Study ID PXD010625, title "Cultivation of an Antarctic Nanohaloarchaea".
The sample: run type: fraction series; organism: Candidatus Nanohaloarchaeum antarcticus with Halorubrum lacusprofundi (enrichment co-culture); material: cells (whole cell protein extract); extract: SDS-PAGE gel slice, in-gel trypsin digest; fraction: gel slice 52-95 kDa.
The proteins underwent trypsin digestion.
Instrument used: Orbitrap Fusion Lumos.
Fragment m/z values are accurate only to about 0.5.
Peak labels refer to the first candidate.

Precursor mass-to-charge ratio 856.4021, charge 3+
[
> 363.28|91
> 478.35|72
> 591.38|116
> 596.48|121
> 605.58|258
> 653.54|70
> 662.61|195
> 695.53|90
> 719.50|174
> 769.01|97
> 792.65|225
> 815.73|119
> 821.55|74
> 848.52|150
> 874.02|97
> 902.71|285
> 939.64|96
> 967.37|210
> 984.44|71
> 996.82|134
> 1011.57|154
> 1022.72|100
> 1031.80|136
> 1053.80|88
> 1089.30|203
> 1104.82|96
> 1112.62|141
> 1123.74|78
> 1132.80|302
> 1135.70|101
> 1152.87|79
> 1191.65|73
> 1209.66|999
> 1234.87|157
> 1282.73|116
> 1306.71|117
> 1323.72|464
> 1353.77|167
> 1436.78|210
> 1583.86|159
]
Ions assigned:
363.28 → y3 +TSR
478.35 → y4 +D
591.38 → y5 +L
719.50 → y6 +K
848.52 → y7 +E
1011.57 → y8 +Y
1112.62 → y9 +T
1209.66 → y10 +P
605.58 → y10^2
1323.72 → y11 +N
662.61 → y11^2
1436.78 → y12 +L
1583.86 → y13 +F
792.65 → y13^2
874.02 → y14^2 +Y
902.71 → y15^2 +G
967.37 → y16^2 +E
1031.80 → y17^2 +E
1089.30 → y18^2 +D
1132.80 → y19^2 +S
1234.87 → y21^2 +GF
821.55 → b8
984.44 → b9 +Y
1191.65 → y10-H2O
1306.71 → y11-NH3
653.54 → y11-H2O^2
1022.72 → y17-H2O^2
1123.74 → y19-H2O^2
Proposed sequence: VGFSDEEGYFLNPTYEKLDTSR
Assignment confidence: 99%
Chemical formula: C115H167N27O40 | Mass error: -0.7 ppm | Share of listed intensity explained: 81% | Bond coverage: 18 of 21 | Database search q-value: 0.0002 | Precursor neutral mass: 2566.184 Da